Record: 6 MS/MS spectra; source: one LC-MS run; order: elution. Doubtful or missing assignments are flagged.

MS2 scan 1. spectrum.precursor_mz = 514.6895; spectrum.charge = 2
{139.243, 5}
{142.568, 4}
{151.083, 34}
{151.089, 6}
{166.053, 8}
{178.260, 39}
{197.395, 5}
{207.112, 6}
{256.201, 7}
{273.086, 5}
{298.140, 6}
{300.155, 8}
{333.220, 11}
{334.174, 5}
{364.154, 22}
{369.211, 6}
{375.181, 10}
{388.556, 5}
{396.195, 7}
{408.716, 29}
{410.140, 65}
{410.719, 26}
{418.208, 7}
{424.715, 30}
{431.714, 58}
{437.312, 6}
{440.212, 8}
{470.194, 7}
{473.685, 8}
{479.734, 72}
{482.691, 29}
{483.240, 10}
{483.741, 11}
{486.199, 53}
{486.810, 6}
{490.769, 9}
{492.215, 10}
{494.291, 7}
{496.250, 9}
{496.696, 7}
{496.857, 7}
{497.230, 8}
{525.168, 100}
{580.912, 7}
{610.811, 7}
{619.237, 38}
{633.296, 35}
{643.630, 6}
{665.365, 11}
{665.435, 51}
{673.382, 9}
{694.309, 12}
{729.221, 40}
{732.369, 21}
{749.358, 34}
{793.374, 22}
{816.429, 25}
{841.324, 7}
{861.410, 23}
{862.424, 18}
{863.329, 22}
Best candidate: not identified
Observed mass: 1027.364 Da
Part of the spectrum fits: APEVSQHVY, 2+, precursor 515.25. Ions: 298.140 -> b3; 418.208 -> y3; 633.296 -> y5; 732.369 -> y6; 749.358 -> b7; 861.410 -> y7

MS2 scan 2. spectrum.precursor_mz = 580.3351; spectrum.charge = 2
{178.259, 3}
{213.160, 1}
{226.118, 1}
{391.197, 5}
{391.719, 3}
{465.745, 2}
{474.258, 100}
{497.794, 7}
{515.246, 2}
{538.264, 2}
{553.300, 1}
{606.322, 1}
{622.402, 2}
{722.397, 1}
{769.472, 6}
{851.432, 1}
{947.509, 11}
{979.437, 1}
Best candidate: unassigned
Observed mass: 1158.656 Da

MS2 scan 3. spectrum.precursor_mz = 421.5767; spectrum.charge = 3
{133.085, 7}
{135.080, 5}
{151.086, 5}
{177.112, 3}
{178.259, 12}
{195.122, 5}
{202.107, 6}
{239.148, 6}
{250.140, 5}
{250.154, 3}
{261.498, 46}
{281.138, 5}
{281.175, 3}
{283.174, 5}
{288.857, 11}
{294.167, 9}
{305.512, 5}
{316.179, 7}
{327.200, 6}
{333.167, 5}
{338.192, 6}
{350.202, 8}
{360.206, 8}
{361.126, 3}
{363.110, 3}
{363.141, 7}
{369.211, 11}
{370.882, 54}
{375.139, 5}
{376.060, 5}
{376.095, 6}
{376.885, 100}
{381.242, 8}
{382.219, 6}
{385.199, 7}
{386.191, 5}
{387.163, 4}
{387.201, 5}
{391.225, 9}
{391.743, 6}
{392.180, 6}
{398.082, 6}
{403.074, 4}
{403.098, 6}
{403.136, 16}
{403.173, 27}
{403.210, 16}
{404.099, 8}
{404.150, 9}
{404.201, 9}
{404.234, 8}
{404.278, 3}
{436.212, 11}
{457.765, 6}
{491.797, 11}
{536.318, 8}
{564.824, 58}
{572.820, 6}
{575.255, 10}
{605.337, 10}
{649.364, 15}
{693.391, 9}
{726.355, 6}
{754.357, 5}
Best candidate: unknown
Observed mass: 1261.708 Da

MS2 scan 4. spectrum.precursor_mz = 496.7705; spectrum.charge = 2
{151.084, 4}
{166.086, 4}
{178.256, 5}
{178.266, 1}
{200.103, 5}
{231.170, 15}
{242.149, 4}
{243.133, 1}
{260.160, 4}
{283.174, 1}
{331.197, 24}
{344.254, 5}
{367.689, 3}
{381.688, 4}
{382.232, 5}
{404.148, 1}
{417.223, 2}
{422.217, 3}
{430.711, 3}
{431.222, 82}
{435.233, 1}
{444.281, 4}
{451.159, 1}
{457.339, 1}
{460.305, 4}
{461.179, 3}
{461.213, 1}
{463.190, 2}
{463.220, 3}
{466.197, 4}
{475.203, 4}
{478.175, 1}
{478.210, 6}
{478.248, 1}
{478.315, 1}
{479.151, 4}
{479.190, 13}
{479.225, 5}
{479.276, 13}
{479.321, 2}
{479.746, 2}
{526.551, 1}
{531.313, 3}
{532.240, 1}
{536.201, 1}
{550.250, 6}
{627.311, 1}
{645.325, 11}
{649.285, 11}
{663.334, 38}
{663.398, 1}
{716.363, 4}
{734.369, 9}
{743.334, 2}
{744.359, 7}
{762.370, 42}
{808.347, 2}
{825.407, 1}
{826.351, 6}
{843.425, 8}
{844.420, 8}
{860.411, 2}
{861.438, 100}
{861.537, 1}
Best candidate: not identified
Observed mass: 991.526 Da
Part of the spectrum fits: VFDTSIAQL, 2+, precursor 497.26. Ions: 260.160 -> y2; 331.197 -> y3; 444.281 -> y4; 463.220 -> b4; 531.313 -> y5; 550.250 -> b5; 663.334 -> b6; 734.369 -> b7

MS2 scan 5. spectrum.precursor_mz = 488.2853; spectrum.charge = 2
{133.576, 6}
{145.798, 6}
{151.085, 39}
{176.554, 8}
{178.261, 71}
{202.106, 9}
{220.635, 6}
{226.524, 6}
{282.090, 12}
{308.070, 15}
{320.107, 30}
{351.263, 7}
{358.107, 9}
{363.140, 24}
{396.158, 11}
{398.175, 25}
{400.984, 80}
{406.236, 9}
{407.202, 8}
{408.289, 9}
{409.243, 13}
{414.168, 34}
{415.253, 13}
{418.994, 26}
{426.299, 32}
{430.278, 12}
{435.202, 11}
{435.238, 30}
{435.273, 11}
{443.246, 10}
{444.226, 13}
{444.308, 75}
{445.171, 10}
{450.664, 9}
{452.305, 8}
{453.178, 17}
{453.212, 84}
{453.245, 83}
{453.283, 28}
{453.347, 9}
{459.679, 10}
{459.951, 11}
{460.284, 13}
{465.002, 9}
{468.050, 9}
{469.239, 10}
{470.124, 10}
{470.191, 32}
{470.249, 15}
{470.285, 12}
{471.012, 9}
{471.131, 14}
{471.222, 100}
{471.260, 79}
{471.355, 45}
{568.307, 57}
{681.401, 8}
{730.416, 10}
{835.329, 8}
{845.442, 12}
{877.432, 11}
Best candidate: unassigned
Observed mass: 974.556 Da

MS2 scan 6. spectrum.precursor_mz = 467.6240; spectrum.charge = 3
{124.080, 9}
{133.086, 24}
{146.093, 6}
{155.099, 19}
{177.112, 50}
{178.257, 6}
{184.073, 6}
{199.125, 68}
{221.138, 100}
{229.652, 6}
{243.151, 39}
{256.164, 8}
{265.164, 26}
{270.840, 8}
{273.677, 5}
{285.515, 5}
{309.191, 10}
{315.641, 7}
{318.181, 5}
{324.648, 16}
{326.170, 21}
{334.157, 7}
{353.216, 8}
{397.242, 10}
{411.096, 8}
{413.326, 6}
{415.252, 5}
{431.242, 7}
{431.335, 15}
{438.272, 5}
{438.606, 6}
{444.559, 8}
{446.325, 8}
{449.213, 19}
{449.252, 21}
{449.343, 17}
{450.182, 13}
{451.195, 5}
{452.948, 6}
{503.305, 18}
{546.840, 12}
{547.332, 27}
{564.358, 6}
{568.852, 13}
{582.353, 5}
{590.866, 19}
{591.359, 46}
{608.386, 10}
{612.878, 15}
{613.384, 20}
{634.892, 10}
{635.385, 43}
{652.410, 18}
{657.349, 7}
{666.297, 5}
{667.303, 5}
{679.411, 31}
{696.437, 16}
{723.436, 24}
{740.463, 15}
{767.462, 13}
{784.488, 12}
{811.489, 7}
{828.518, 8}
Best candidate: no reliable match
Observed mass: 1399.850 Da

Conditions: The sample comes from Homo sapiens. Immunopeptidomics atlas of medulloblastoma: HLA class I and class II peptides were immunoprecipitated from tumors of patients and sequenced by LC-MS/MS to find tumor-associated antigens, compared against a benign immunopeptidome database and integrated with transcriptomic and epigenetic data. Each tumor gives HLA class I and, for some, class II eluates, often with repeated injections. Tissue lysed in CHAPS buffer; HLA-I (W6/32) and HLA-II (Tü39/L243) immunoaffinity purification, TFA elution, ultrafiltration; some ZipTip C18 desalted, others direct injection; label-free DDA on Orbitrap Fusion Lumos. Conditions of this sample: material: brain tumor tissue; clinical group: medulloblastoma; extract: HLA class I immunoprecipitation (W6/32). Note that the peptides were measured with no protease digestion. Fragment spectra were generated by CID and measured on Orbitrap Fusion Lumos.